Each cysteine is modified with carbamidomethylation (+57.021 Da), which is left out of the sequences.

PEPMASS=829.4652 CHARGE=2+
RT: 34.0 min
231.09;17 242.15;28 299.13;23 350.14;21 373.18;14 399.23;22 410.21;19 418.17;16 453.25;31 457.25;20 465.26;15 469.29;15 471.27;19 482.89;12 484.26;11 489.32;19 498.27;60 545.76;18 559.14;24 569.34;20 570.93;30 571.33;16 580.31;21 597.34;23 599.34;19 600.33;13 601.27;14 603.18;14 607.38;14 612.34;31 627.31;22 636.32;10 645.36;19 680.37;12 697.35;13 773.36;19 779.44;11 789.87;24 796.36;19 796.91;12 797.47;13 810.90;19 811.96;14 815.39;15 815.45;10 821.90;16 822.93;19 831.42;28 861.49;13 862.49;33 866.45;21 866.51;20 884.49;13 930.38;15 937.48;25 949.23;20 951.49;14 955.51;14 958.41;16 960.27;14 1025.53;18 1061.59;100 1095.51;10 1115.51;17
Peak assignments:
861.49 y9
1061.59 y11 +TV
242.15 b3 +LGA
498.27 b6 +GQA
597.34 b7 +V
797.47 b9 +TV
884.49 b10 +S
955.51 b11 +A
580.31 b7-NH3
680.37 b8-H2O
779.44 b9-H2O
1025.53 b12-NH3
569.34 a7
Ranking:
1) LGAGQAVTVSASGATLVR (0.90)
Mass error: -0.0 ppm
Share of listed intensity explained: 27%
Bond coverage: 6 of 17
Protein: FecR family protein (CCNA_00595, A0A0H3C798)
Stretches of unproven order: L1-A3, G4-A6, T8-V9, S12-R18

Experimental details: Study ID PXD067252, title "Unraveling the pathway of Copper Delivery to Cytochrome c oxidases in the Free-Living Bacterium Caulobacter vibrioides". Organism(s): Caulobacter vibrioides NA1000. The sample: strain: NA1000; material: whole cells. Enzyme used for proteolysis: trypsin. The spectra were recorded on timsTOF Pro.